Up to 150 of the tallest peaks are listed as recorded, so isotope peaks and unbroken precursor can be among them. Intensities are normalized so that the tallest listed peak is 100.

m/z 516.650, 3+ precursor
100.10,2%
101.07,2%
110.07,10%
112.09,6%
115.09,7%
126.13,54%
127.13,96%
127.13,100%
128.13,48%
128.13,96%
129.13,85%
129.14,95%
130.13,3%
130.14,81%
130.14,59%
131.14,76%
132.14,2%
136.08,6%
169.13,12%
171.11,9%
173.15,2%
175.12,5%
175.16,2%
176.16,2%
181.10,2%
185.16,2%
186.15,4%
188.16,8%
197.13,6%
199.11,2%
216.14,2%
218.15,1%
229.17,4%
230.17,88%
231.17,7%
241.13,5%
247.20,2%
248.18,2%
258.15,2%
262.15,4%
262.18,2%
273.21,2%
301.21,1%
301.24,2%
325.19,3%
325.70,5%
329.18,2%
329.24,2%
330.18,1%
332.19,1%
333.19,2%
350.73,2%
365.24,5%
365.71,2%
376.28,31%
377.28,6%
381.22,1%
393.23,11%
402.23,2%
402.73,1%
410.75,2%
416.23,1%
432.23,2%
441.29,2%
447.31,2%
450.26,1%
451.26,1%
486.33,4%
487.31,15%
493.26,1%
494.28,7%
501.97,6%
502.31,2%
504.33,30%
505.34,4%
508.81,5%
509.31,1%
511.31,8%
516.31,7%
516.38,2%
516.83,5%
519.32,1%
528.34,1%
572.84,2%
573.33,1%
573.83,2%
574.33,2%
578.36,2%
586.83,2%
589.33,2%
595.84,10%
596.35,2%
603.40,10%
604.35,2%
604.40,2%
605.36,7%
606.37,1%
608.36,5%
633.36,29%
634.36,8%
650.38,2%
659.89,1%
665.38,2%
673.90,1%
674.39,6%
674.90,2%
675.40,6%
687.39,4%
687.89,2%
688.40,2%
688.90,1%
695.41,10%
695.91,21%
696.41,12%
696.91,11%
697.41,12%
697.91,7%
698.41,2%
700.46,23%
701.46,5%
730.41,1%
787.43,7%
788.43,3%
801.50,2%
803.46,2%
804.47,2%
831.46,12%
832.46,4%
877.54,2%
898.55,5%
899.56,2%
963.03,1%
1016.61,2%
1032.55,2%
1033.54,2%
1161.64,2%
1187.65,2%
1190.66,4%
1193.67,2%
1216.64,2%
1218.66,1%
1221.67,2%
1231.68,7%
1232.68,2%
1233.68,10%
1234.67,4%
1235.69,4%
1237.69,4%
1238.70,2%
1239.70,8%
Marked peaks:
376.28	y_1 +K(+229.16)
504.33	y_2 +Q
603.40	y_3 +V
700.46	y_4 +P
350.73	y_4²⁺
801.50	y_5 +T
898.55	y_6 +P
578.36	y_8²⁺ +TR
393.23	b_1 +(+229.16)-Y
494.28	b_2 +T
650.38	b_3 +R
325.70	b_3²⁺
586.83	b_8²⁺
486.33	y_2-H2O
487.31	y_2-NH3
519.32	y_7-NH3²⁺
633.36	b_3-NH3
730.41	b_4-NH3
365.71	b_4-NH3²⁺
831.46	b_5-NH3
416.23	b_5-NH3²⁺
365.24	a_1
325.19	internal PVQ
101.07	imm(Q)
112.09	imm(R-NH3)
136.08	imm(Y)
230.17	cleaved tag
126.13	reporter
127.13	reporter
127.13	reporter
128.13	reporter
128.13	reporter
129.13	reporter
129.14	reporter
130.13	reporter
130.14	reporter
130.14	reporter
131.14	reporter
132.14	reporter isotope
231.17	cleaved tag isotope
377.28	y_1 isotope
505.34	y_2 isotope
604.40	y_3 isotope
634.36	b_3-NH3 isotope
701.46	y_4 isotope
832.46	b_5-NH3 isotope
899.56	y_6 isotope
What it could be:
1. (+229.16)-YTRPTPVQK(+229.16): near certain, 99%
Molecular formula: C65[13C]8H120N16[15N]2O18
Monoisotopic mass: 1546.9237 Da
Matched intensity: 75%
Bonds covered: 8 of 8
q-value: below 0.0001
Residues whose order the peaks leave open: none

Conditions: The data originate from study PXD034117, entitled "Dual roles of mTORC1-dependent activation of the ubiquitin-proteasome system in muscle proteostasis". Sample source (organism): Mus musculus. Recorded for this sample: material: skeletal muscle. Cleaved with trypsin. The peptides were measured on Q Exactive HF.